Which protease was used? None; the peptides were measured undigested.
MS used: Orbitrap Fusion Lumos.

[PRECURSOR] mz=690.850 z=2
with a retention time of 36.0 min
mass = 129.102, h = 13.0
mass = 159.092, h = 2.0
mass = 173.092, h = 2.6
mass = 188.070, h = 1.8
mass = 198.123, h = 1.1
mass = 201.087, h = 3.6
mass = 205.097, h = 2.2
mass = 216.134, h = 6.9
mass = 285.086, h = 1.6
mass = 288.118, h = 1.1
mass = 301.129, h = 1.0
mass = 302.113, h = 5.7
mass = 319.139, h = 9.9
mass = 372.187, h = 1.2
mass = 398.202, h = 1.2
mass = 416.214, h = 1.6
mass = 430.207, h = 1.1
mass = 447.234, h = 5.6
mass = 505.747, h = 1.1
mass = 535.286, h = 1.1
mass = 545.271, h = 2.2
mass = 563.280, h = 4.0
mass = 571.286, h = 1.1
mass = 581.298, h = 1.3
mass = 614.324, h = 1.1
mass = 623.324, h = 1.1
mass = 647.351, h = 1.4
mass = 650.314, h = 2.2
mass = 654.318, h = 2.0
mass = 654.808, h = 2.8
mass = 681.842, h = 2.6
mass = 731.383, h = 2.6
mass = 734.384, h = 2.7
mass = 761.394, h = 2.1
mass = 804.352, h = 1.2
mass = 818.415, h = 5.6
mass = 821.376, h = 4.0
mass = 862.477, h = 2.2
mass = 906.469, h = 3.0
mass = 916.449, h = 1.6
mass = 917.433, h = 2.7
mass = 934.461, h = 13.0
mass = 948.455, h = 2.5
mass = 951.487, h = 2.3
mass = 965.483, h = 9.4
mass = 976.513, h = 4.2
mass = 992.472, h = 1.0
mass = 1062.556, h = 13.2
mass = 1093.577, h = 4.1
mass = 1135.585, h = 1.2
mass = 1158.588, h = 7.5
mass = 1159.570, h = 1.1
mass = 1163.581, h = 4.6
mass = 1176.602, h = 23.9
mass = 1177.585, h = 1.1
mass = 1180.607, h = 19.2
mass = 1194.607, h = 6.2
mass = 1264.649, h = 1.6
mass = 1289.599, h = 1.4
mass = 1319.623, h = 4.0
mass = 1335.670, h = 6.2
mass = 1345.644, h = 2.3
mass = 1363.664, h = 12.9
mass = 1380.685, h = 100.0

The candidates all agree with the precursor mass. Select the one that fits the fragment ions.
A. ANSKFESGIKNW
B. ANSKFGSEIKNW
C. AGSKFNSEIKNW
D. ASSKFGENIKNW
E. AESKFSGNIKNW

Best fit: E

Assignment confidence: 99%
Peak identities: Imm-W at 159.092, a2 at 173.092, internal SK-H2O at 198.123, b2 at 201.087, y1 at 205.097, internal SK at 216.134, b3 at 288.118, y2-H2O at 301.129, y2-NH3 at 302.113, y2 at 319.139, internal SGNI at 372.187, b4-H2O at 398.202, b4 at 416.214, y3-NH3 at 430.207, y3 at 447.234, a5 at 535.286, b5-H2O at 545.271, b5 at 563.280, b6 at 650.314, p-H2O^2+ at 681.842, y6 at 731.383, b8-NH3 at 804.352, y7 at 818.415, b8 at 821.376, a9 at 906.469, b9-H2O at 916.449, b9-NH3 at 917.433, b9 at 934.461, y8-NH3 at 948.455, y8 at 965.483, b10 at 1062.556, y9 at 1093.577, b11-H2O at 1158.588, b11-NH3 at 1159.570, y10-NH3 at 1163.581, b11 at 1176.602, y10 at 1180.607, p at 1380.685